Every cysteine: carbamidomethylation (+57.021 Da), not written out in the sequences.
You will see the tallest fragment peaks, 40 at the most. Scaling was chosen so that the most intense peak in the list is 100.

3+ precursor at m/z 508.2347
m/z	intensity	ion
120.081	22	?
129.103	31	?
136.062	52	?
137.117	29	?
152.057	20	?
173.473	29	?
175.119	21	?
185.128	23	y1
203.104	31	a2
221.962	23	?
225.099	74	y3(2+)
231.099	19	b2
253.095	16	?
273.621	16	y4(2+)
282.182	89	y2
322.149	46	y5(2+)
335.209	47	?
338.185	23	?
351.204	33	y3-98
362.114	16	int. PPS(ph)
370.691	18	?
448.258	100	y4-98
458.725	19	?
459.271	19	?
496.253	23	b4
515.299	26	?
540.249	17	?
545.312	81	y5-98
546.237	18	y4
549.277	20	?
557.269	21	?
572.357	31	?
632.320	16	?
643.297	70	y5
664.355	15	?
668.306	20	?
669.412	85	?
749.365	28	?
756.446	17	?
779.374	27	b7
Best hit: TEK(+8)EPDATPPS(ph)PR(+10) [very high, 99%]
Modified residues: a heavy SILAC label on K3, phosphorylation on S11 and a heavy SILAC label on R13 | Explained intensity: 50% | Cleavages seen: 8 of 12 | Source protein: DNA excision repair protein ERCC-5 (ERCC5, P28715) | Location: 331-343 | Order taken from the database: T1-E2, K3-E4, P5-A7

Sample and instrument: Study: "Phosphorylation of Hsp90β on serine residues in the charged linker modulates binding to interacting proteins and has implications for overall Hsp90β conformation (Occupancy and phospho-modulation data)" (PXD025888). The sample material stems from Homo sapiens. Data acquired on Orbitrap Fusion.